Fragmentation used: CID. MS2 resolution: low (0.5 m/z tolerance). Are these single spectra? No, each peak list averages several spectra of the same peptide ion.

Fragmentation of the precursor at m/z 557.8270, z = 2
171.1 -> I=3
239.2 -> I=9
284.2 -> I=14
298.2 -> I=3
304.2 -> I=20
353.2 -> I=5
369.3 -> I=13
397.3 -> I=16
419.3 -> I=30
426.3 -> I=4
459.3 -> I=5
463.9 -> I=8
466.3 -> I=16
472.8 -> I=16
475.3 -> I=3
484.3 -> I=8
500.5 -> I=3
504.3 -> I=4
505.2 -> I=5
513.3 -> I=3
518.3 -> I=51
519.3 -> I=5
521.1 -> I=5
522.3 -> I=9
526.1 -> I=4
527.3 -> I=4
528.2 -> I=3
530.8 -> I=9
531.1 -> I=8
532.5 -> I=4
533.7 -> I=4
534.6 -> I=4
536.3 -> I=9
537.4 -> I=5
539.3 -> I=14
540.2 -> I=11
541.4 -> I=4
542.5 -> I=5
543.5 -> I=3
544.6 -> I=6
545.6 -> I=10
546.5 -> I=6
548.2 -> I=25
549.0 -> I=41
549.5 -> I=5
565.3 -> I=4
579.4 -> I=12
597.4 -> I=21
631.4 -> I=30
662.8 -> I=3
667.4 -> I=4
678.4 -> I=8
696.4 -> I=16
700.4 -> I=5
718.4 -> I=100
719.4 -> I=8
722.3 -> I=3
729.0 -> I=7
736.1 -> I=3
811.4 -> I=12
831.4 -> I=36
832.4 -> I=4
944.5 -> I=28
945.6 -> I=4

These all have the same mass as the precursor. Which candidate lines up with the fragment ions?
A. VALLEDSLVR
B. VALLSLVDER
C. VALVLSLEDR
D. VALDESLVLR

Chosen: B (VALLSLVDER). The b and y ion matches total 8 for A, 15 for B, 8 for C and 7 for D.

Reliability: 99%
Explained peaks:
171.1 b_2+
284.2 b_3+
304.2 y_2+
369.3 a_4+
397.3 b_4+
419.3 y_3+
463.9 y_8-H2O++
466.3 b_5-H2O+
472.8 y_8++
484.3 b_5+
518.3 y_4+
519.3 y_4+ M+1
549.0 precursor-H2O++
579.4 b_6-H2O+
597.4 b_6+
631.4 y_5+
678.4 b_7-H2O+
696.4 b_7+
700.4 y_6-H2O+
718.4 y_6+
719.4 y_6+ M+1
811.4 b_8+
831.4 y_7+
832.4 y_7+ M+1
944.5 y_8+
945.6 y_8+ M+1